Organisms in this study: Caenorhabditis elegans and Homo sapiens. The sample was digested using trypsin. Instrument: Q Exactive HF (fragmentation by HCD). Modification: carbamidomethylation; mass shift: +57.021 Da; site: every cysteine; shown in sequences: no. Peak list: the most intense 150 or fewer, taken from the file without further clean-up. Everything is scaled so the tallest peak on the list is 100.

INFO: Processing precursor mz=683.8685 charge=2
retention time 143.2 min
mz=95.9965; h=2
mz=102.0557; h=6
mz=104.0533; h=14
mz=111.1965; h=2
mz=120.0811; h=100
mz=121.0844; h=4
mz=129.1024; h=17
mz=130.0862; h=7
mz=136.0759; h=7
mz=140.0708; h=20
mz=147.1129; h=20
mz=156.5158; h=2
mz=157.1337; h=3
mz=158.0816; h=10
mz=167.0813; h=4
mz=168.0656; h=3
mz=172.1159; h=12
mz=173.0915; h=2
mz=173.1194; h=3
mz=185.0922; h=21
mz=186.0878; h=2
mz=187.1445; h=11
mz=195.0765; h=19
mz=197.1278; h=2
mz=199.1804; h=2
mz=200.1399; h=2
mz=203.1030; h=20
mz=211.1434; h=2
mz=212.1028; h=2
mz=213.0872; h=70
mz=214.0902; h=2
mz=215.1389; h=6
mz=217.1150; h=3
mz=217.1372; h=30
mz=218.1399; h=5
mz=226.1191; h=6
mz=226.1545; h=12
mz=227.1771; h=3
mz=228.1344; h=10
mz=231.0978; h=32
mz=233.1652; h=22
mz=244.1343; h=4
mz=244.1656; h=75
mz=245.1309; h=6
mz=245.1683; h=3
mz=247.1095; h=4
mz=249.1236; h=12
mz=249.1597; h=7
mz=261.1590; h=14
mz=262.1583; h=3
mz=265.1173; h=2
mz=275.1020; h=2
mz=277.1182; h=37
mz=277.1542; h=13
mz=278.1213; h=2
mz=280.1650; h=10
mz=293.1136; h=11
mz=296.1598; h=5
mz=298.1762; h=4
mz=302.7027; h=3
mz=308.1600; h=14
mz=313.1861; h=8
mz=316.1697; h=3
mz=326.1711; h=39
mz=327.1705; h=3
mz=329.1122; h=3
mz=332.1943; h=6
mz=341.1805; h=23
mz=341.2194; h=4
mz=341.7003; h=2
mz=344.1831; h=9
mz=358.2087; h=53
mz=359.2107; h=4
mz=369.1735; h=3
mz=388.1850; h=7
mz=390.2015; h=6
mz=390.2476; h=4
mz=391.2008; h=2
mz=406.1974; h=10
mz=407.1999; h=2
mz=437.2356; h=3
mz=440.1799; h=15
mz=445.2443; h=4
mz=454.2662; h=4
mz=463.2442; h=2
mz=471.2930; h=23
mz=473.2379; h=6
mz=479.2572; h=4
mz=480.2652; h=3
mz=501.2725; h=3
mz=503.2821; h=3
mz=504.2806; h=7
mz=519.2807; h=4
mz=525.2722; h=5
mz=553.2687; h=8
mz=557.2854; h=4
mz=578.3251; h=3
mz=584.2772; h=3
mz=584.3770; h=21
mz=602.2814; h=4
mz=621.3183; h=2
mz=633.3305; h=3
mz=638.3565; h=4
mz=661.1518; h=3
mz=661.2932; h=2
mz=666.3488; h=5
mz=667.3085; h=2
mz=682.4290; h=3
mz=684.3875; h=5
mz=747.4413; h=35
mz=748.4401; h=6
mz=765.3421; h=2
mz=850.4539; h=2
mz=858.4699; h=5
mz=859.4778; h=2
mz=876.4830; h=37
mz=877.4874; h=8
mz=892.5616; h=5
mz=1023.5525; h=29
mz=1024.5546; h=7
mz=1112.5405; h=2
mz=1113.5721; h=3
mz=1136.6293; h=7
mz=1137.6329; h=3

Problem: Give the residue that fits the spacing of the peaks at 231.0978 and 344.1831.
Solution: The residue mass of leucine or isoleucine (L/I) is 113.0841, which matches the gap of 113.0853.

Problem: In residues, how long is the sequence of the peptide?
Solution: Peptide length = 11 residues.

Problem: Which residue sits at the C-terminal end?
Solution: K = lysine.

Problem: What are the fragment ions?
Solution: 147.1129 -> y1, 244.1656 -> y2, 358.2087 -> y3, 471.2930 -> y4, 584.3770 -> y5, 747.4413 -> y6, 876.4830 -> y7, 1023.5525 -> y8, 1136.6293 -> y9, 231.0978 -> b2, 344.1831 -> b3, 129.1024 -> y1-H2O, 130.0862 -> y1-NH3, 226.1545 -> y2-H2O, 341.1805 -> y3-NH3, 454.2662 -> y4-NH3, 858.4699 -> y7-H2O, 213.0872 -> b2-H2O, 326.1711 -> b3-H2O, 473.2379 -> b4-H2O, 602.2814 -> b5-H2O, 765.3421 -> b6-H2O, 102.0557 -> a1, 203.1030 -> a2, 187.1445 -> int TL-CO, 197.1278 -> int TL-H2O, 199.1804 -> int LL-CO, 200.1399 -> int LN-CO, 212.1028 -> int NP, 215.1389 -> int TL, 227.1771 -> int LL, 228.1344 -> int LN, 233.1652 -> int LF-CO, 249.1236 -> int FE-CO, 249.1597 -> int YL-CO, 261.1590 -> int LF, 265.1173 -> int EY-CO, 275.1020 -> int EY-H2O, 277.1182 -> int FE, 277.1542 -> int YL, 293.1136 -> int EY, 341.2194 -> int LLN, 388.1850 -> int EYL-H2O, 390.2015 -> int LFE, 406.1974 -> int EYL, 440.1799 -> int FEY, 504.2806 -> int YLLN, 519.2807 -> int EYLL, 553.2687 -> int LFEY, 120.0811 -> immonium F, 136.0759 -> immonium Y, 121.0844 -> immonium F 13C, 214.0902 -> b2-H2O 13C, 245.1683 -> y2 13C, 278.1213 -> int FE 13C, 359.2107 -> y3 13C, 391.2008 -> int LFE 13C, 407.1999 -> int EYL 13C, 748.4401 -> y6 13C, 859.4778 -> y7-H2O 13C, 877.4874 -> y7 13C, 1024.5546 -> y8 13C, 1137.6329 -> y9 13C

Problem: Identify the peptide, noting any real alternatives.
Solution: {"ETLFEYLLNPK": 0.99}

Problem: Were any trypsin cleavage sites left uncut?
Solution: No, none.